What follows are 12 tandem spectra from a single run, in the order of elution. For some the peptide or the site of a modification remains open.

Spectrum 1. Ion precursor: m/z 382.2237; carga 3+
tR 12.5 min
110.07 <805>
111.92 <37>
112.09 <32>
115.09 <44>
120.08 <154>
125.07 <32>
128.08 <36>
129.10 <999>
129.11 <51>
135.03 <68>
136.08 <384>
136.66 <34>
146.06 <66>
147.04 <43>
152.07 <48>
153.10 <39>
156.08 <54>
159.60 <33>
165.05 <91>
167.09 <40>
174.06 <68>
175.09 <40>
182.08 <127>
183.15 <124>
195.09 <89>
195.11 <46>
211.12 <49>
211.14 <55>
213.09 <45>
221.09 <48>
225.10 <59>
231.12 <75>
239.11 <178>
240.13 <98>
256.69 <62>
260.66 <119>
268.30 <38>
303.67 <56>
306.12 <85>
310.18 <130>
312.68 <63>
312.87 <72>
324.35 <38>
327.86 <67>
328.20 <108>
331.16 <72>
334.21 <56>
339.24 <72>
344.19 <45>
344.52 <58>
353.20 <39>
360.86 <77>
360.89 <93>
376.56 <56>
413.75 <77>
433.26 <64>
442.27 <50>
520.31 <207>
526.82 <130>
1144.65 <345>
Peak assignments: nothing assigned
Candidate peptides: unknown
Precursor neutral mass: 1143.649 Da

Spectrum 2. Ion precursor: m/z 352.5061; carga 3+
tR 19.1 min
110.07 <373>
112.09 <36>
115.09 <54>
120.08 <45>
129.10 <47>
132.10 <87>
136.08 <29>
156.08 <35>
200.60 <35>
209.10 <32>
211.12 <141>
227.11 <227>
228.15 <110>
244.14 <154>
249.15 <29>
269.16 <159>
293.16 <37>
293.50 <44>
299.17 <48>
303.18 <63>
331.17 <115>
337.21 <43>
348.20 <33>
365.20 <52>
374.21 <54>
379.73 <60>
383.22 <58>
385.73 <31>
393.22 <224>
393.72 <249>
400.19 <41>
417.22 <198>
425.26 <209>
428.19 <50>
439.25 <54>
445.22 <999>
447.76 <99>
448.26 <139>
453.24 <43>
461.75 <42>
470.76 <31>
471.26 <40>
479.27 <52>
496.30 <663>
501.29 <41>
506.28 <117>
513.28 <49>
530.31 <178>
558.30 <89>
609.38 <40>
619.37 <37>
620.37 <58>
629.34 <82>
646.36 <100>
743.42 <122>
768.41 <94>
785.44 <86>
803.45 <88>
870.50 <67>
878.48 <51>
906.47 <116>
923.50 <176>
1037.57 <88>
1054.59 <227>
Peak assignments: nothing assigned
Candidate peptides: unidentified
Precursor neutral mass: 1054.496 Da
Some peaks fit a peptide that may have been co-isolated: SRSNIARHL, charge 3, m/z 351.87; its peaks: y1+ 132.10, b2+ 244.14, y2+ 269.16, b3+ 331.17, y3+ 425.26, b4+ 445.22, y4+ 496.30, b5+ 558.30, y5+ 609.38, b6+ 629.34, b7+ 785.44

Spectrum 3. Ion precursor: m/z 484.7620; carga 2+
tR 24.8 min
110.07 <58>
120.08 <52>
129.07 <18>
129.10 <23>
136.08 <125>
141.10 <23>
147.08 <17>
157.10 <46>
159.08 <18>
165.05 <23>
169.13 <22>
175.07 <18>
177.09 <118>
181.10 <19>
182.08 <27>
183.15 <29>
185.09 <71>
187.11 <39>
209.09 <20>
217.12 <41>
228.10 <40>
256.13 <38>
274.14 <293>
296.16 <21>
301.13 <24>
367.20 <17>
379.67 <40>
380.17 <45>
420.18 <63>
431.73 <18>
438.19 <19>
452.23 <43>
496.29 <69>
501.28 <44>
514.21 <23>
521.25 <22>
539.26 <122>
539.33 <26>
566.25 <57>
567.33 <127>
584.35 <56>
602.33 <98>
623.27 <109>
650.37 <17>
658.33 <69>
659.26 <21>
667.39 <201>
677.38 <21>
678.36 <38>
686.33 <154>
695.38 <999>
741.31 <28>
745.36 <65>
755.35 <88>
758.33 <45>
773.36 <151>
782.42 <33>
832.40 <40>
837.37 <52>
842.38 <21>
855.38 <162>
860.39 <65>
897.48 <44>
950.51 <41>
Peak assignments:
  695.38 b6+
  274.14 y3+
  667.39 a6+
  567.33 b5+
  177.09 y2+
  496.29 b4+
  256.13 y3-H2O+
  678.36 b6-NH3+
  539.33 a5+
  677.38 b6-H2O+
  431.73 b8-NH3++
  159.08 y2-H2O+
Candidate peptides:
* RPLEAQPSA (90%)
Molecular formula: C41H69N13O14; Calculated mass: 967.5087 Da; Source protein: Myocardin-related transcription factor B (MRTFB, Q9ULH7); Precursor neutral mass: 967.509 Da

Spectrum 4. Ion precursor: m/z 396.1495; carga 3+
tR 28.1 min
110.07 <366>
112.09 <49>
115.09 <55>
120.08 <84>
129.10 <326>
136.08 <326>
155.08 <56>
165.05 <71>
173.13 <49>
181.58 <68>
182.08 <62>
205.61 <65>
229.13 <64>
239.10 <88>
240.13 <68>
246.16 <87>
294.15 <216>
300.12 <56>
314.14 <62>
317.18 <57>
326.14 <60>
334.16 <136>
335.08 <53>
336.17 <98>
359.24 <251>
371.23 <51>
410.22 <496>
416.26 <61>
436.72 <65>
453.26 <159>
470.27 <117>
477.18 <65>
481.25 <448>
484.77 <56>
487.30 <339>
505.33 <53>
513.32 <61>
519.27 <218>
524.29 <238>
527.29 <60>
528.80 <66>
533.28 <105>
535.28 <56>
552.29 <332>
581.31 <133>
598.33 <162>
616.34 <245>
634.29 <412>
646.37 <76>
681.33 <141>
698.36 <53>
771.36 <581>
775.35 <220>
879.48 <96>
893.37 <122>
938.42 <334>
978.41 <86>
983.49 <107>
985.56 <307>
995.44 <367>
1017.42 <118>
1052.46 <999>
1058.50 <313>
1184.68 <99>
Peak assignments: nothing assigned
Candidate peptides: no reliable match
Precursor neutral mass: 1185.427 Da

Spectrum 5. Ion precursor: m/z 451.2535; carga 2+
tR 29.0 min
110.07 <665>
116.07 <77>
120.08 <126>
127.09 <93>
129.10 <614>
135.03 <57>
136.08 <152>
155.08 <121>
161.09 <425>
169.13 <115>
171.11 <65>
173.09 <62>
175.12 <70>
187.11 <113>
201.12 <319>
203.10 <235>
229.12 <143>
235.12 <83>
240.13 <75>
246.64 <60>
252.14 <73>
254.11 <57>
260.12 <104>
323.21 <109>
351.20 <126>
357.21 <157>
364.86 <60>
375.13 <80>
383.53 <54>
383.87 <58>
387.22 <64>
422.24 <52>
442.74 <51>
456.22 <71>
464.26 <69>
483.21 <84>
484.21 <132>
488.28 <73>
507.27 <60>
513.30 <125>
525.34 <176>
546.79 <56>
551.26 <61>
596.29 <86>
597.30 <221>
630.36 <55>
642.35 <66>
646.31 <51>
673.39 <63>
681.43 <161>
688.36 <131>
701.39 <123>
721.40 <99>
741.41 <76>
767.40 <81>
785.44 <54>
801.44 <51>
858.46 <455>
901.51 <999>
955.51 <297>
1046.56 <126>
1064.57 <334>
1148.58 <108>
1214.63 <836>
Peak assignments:
  901.51 prec+
  161.09 y2+
  201.12 b2+
  513.30 b6+
  741.41 b8+
  442.74 prec-NH3++
Candidate peptides:
* VTAIGAVEAA (70%)
Precursor neutral mass: 900.492 Da

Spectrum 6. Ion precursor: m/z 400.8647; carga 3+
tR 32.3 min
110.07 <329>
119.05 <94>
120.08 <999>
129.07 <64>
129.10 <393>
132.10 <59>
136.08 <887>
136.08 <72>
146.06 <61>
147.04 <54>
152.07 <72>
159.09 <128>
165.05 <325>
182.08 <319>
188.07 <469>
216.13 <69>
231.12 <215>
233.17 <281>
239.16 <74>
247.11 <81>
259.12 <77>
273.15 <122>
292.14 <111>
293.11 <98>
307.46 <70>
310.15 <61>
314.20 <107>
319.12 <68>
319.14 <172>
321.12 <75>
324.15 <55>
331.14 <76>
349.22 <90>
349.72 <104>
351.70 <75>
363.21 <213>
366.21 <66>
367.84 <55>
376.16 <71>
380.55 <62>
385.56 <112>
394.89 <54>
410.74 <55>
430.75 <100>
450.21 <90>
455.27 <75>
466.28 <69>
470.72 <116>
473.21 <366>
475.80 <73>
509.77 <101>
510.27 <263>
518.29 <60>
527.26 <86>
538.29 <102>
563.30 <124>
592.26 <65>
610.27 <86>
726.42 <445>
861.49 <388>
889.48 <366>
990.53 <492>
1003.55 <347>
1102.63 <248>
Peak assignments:
  120.08 imm(F)
  136.08 imm(Y)
  473.21 y4+
  110.07 imm(H)
  182.08 y1+
  233.17 a2+
  363.21 int KHP
  319.14 y2+
  470.72 y8++
  292.14 int HPG
  527.26 y9++
  610.27 y5+
  376.16 y3+
Candidate peptides:
* FLDSKHPGHY (99%)
Molecular formula: C56H77N15O15; Calculated mass: 1199.5724 Da; Source protein: Cyclin-G-associated kinase (GAK, O14976); Precursor neutral mass: 1199.572 Da

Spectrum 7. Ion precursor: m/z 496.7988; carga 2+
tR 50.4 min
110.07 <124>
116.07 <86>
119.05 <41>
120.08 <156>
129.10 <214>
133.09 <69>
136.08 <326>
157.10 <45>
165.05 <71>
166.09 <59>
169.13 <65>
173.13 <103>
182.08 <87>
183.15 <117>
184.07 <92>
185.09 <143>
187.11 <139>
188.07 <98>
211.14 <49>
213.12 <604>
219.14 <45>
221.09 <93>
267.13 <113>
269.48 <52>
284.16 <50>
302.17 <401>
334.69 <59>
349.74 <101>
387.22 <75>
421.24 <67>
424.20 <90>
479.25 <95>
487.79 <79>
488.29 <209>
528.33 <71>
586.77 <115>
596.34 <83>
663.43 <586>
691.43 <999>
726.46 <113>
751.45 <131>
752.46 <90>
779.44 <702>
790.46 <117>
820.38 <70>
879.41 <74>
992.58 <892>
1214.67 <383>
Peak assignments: nothing assigned
Candidate peptides: none found
Precursor neutral mass: 991.583 Da

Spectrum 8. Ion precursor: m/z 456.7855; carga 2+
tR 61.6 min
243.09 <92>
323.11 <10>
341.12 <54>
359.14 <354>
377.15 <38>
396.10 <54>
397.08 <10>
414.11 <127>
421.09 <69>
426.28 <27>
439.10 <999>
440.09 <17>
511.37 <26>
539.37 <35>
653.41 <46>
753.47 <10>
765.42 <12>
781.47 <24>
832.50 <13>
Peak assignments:
  653.41 b6+
  539.37 b5+
  426.28 b4+
  511.37 a5+
  781.47 b7+
  753.47 a7+
Candidate peptides:
* IRGVINQL (85%)
Molecular formula: C40H73N13O11; Calculated mass: 911.5553 Da; Source protein: Cytoplasmic dynein 2 light intermediate chain 1 (DYNC2LI1, Q8TCX1); Precursor neutral mass: 911.556 Da

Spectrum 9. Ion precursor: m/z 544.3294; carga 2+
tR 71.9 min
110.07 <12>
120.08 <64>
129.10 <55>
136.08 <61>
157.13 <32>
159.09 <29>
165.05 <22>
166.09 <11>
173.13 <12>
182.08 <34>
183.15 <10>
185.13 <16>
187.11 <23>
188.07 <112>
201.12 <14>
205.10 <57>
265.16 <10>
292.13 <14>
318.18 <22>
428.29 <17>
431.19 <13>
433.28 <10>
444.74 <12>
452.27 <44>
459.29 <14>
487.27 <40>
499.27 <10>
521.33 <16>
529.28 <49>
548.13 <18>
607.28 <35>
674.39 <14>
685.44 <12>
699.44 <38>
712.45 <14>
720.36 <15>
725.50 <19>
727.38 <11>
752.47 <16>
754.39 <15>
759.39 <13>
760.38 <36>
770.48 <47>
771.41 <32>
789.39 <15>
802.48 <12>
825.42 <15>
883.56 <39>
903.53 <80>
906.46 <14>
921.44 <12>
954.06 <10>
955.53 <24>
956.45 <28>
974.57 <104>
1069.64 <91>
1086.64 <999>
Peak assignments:
  974.57 y8+
  903.53 y7+
  205.10 y1+
  770.48 b7+
  452.27 y7++
  883.56 b8+
  157.13 a2+
  159.09 imm(W)
  318.18 y2+
  185.13 b2+
  752.47 b7-H2O+
  674.39 y5+
  802.48 y6+
  433.28 b8-H2O++
Candidate peptides:
* LATKKLDLW (98%)
Molecular formula: C52H86N12O13; Calculated mass: 1086.6437 Da; Precursor neutral mass: 1086.644 Da

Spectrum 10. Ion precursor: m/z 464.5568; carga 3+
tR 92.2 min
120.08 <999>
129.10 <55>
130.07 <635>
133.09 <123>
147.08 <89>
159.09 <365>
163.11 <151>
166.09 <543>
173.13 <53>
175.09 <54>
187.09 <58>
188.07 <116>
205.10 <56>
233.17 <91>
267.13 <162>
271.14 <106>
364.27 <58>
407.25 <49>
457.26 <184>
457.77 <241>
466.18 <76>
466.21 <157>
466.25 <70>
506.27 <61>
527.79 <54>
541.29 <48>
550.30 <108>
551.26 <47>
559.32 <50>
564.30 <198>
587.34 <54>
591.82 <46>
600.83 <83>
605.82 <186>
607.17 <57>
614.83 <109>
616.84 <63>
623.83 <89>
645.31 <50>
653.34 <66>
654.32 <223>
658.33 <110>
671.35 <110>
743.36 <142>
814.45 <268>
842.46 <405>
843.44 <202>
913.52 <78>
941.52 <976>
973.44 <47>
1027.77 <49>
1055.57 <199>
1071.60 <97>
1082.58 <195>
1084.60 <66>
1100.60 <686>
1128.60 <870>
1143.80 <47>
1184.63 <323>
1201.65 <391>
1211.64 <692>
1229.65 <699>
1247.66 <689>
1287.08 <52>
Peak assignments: nothing assigned
Candidate peptides: no confident match
Precursor neutral mass: 1390.649 Da

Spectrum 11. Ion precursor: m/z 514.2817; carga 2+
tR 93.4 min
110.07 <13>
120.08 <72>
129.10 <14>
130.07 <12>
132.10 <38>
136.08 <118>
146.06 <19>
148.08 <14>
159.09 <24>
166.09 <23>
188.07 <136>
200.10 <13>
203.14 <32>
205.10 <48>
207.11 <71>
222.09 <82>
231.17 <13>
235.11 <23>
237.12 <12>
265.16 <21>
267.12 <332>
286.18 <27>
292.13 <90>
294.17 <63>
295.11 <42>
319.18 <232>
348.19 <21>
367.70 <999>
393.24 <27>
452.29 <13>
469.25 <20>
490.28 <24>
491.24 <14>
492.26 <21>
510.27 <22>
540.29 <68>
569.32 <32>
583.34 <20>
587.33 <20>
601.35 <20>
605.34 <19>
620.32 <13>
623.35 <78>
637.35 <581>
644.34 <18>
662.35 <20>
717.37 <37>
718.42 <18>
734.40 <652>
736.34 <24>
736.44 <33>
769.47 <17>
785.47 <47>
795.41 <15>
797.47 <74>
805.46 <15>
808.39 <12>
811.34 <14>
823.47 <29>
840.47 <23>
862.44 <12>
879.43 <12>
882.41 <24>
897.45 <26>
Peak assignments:
  292.13 y2+
  623.35 b6+
  205.10 y1+
  736.44 b7+
  823.47 b8+
  159.09 imm(W)
  510.27 b5+
  492.26 b5-H2O+
  605.34 b6-H2O+
  805.46 b8-H2O+
  110.07 imm(H)
Candidate peptides:
* TAHSILISW (90%)
Molecular formula: C48H74N12O13; Calculated mass: 1026.5498 Da; Source protein: Tyrosine-protein kinase Mer (MERTK, Q12866); Precursor neutral mass: 1026.549 Da

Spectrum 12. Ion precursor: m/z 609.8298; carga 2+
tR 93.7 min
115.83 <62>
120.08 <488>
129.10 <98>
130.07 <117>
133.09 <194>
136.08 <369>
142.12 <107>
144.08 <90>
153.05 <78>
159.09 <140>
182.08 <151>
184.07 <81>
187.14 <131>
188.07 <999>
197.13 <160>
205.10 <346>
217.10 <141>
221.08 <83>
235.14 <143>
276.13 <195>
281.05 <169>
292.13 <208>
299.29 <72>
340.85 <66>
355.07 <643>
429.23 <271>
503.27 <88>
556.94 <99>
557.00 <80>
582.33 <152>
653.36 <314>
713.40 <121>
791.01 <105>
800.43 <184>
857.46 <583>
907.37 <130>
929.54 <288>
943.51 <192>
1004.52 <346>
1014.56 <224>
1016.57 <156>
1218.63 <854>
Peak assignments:
  857.46 y7+
  120.08 imm(F)
  205.10 y1+
  1004.52 y8+
  653.36 int PNKEIA
  429.23 y7++
  1014.56 b9+
  276.13 y2+
  197.13 b2-H2O+
  582.33 int PNKEI
  159.09 imm(W)
  187.14 a2+
Candidate peptides:
* ITFPNKEIAW (85%)
Molecular formula: C59H87N13O15; Calculated mass: 1217.6445 Da; Source protein: RNA-binding protein 41 (RBM41, Q96IZ5); Precursor neutral mass: 1217.645 Da

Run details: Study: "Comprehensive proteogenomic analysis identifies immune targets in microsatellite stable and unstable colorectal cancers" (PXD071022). Organism: Homo sapiens. HLA class I immunopeptidomics of primary colorectal tumours was combined with matched RNA-seq. The aim was to find tumour-associated and aberrantly expressed tumour-specific antigens, and to test whether microsatellite-stable tumours are antigen poor compared with microsatellite-unstable ones. Each tumour gave one immunoprecipitation, injected twice. The sample: material: primary tumor tissue (colon); clinical group: colorectal adenocarcinoma; extract: HLA class I peptides (W6/32 immunoprecipitation). Undigested sample; no protease applied. The mass spectrometer used for acquisition was Orbitrap Ascend.